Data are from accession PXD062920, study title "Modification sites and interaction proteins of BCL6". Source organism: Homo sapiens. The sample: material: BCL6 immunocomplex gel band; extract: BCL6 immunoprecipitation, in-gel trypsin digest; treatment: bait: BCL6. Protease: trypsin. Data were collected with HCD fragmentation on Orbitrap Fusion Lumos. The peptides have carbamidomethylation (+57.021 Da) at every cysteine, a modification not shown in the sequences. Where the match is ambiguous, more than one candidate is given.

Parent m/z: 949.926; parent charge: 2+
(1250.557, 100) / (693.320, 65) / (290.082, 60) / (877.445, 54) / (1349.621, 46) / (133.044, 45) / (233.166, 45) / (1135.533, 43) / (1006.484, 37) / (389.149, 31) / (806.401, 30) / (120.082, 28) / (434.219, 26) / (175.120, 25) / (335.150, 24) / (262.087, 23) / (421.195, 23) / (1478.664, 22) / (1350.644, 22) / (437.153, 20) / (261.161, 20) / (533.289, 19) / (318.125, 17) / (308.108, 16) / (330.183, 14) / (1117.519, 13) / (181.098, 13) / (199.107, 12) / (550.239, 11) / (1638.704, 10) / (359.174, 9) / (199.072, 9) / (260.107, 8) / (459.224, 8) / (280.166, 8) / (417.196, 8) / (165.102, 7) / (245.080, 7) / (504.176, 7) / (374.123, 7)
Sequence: LFCEVDEEAICVVCR (prob. 99%)
Molecular formula: C79H127N21O27S3
Matched intensity: 91%
Backbone bonds with an ion: 13 of 14
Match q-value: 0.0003
Organism: Homo sapiens
Fragment assignments: y10 1250.557, y5 693.320, internal-CE 290.082, y7 877.445, y11 1349.621, Imm-C(cam) 133.044, a2 233.166, y9 1135.533, y8 1006.484, internal-CEV 389.149, y6 806.401, Imm-F 120.082, y3 434.219, y1 175.120, y2 335.150, internal-CE-CO 262.087, b3 421.195, y12 1478.664, internal-FCE 437.153, b2 261.161, y4 533.289, y2-NH3 318.125, internal-FC 308.108, y9-H2O 1117.519, b4 550.239, y13 1638.704, internal-CVV 359.174, internal-CV 260.107, y3-NH3 417.196, internal-DE 245.080, internal-CEVD 504.176, internal-DEE 374.123